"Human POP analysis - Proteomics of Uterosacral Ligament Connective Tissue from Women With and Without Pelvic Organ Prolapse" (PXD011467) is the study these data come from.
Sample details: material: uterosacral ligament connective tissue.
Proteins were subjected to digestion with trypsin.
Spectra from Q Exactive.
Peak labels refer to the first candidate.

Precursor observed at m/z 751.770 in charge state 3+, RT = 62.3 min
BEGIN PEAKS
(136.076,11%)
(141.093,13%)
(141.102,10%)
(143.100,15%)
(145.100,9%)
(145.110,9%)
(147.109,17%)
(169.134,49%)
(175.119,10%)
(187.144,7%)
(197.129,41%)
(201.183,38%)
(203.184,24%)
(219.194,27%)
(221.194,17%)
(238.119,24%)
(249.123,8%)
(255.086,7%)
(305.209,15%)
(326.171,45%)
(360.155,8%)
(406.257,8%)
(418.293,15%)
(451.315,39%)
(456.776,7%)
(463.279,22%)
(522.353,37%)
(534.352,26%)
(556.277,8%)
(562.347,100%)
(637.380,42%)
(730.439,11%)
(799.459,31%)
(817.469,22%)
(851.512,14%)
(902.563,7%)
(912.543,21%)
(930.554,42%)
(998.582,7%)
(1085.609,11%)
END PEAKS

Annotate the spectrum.
451.315 (y1); 522.353 (y2); 637.380 (y3); 851.512 (y5); 998.582 (y6); 406.257 (b1); 463.279 (b2); 562.347 (b3); 730.439 (b5); 817.469 (b6); 930.554 (b7); 799.459 (b6-H2O); 912.543 (b7-H2O); 534.352 (a3); 902.563 (a7); 169.134 (int. VP-CO); 197.129 (int. VP); 249.123 (int. FT); 326.171 (int. PVE); 305.209 (intact tag)

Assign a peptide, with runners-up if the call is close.
(+304.21)-TGVPASLPVEFTIDAK(+304.21)
Certainty: 99%
Next best: n/a

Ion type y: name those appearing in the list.
y1, y2, y3, y5 and y6.

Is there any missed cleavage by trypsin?
There are none.

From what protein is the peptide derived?
Filamin-A (FLNA, P21333), residues 1558 to 1573.